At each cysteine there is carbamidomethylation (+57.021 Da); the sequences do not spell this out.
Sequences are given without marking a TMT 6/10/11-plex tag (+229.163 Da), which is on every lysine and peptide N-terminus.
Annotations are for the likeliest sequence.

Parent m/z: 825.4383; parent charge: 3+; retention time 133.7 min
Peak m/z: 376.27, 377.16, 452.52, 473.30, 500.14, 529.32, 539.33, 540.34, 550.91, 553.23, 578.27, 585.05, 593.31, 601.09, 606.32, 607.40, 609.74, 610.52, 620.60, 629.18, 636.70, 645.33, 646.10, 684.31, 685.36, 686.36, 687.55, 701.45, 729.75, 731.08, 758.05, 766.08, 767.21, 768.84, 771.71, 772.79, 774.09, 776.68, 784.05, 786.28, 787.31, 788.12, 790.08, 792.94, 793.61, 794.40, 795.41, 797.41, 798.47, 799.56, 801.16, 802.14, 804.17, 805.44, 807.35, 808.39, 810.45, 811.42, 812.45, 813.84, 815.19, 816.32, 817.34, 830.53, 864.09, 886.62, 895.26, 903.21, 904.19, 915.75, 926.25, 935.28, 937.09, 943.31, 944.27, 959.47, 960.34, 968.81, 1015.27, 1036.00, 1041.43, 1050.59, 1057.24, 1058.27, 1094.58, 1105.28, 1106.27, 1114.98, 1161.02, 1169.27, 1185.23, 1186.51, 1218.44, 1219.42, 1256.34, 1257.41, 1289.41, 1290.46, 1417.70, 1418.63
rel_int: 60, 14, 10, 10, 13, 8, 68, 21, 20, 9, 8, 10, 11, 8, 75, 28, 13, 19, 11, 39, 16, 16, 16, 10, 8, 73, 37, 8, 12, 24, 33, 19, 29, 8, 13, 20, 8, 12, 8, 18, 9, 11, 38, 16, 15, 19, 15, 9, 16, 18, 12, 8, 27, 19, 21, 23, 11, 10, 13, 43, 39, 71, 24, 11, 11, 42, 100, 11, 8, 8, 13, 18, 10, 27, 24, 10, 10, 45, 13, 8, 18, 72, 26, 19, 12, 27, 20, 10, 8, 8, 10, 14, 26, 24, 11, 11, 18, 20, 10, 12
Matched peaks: b14++ at 895.26; b3 at 606.32; y3 at 686.36; b5 at 816.32; y2 at 539.33; y1 at 376.27; b15++ at 968.81; y13++ at 886.62; y8++ at 629.18; y4 at 815.19; y3 isotope at 687.55; b3 isotope at 607.40; y5 at 943.31; b8 at 1105.28; y6 at 1057.24; b9 at 1218.44; b9 isotope at 1219.42; b5 isotope at 817.34; y2 isotope at 540.34; b8 isotope at 1106.27; y6 isotope at 1058.27; b10 at 1289.41; y11++ at 786.28; b10++ at 645.33; y1 isotope at 377.16; b9++ at 609.74; b6 at 903.21; y8 at 1256.34; b11 at 1417.70; b8++ at 553.23; a3 at 578.27; y6++ at 529.32
Rank 1: YNVPISSDIAQNQEFYK
Confidence: 99%
Modified residues: only the fixed ones | Calculated mass: 2473.2895 Da | Mass error: +1.4 ppm | Bond coverage: 13 of 16 | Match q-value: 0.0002 | Organism: Homo sapiens

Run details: Taxon: Homo sapiens. Recorded for this sample: run type: fraction series; material: hiPSC-derived pancreatic endocrine cells and adult pancreatic islets (mixed in TMT pool); extract: basic pH reversed-phase peptide fraction. Digested with trypsin. How were the spectra acquired? On Orbitrap Fusion, using CID. The fragment scans are low resolution (about ±0.5 m/z).